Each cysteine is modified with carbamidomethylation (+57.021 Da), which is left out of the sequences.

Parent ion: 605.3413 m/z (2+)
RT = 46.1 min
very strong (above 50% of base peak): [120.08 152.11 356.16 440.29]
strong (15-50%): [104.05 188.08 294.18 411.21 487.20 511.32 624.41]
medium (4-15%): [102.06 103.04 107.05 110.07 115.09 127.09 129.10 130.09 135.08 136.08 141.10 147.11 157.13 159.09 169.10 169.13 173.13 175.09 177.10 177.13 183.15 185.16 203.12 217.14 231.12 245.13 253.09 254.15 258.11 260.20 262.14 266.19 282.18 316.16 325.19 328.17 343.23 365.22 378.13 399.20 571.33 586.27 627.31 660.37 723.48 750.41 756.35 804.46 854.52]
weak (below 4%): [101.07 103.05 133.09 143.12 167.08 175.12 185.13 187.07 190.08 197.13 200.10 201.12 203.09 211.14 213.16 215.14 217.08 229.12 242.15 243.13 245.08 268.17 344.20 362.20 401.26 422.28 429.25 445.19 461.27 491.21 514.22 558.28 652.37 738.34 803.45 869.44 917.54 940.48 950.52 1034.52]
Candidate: (-17.03)-QMIMVLAPK(+68.03)K (confident)
Modifications: cyclisation to pyroglutamate on the N-terminus and crotonylation on K9; Chemical formula: C56H96N12O13S2; Share of listed intensity explained: 36%; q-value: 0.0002; Protein: Translation initiation factor IF-3 (infC, P0A709); Protein positions: 169-178; Organism: Escherichia coli; Observed mass: 1208.668 Da; Stretches of unproven order: Q1-I3
Peak annotations:
ion	m/z
y3	440.29
b3	356.16
y4	511.32
y5	624.41
b4	487.20
imm. M	104.05
y1	147.11
y6	723.48
y1-H2O	129.10
a3	328.17
y2	343.23
y1-NH3	130.09
b5	586.27
int LAP	282.18
int APK(+68.03)	365.22
y7	854.52
imm. Q	101.07
a5	558.28
y3-H2O	422.28
int IMV	344.20

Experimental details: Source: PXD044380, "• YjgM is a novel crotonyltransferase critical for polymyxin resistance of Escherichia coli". Organism of origin: Escherichia coli. Enzyme: trypsin. How were the spectra acquired? On Q Exactive, using HCD.